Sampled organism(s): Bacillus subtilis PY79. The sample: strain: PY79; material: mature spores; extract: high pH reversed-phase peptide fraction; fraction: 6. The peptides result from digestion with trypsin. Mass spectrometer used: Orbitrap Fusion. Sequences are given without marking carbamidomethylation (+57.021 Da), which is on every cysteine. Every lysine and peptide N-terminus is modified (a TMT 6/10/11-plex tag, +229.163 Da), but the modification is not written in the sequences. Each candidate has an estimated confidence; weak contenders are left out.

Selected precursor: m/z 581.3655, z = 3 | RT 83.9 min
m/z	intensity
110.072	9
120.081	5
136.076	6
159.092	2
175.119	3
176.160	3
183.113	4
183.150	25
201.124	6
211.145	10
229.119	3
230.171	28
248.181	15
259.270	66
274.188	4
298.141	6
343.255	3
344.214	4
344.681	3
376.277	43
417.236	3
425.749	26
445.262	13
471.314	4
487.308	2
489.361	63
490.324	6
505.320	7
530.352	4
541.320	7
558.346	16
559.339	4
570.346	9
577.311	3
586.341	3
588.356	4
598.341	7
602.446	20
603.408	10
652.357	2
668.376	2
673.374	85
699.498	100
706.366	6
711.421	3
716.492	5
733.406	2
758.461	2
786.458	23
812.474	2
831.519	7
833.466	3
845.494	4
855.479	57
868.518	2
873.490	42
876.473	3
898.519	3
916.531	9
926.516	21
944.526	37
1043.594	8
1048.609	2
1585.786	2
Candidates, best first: {"NTLDISAVPILK": 0.99}
Mods: only the fixed ones; Formula: C74[13C]8H142N16[15N]2O22; Calculated monoisotopic mass: 1741.0755 Da; Matched intensity: 71%; From protein: Protein AroA(G) (aroA, P39912); Taxon: Bacillus subtilis; Precursor neutral mass: 1741.075 Da
Peak assignments: internal IS-H2O = 183.113; internal PI-CO = 183.150; internal IS = 201.124; internal PI = 211.145; internal LD = 229.119; whole tag = 230.171; b1+ = 344.214; y1+ = 376.277; b2+ = 445.262; y2+ = 489.361; a3+ = 530.352; b3-NH3+ = 541.320; b3+ = 558.346; y3+ = 602.446; b4+ = 673.374; y4+ = 699.498; a5+ = 758.461; b5+ = 786.458; a6+ = 845.494; b6-H2O+ = 855.479; b6+ = 873.490; a7+ = 916.531; b7-H2O+ = 926.516; b7+ = 944.526; b8+ = 1043.594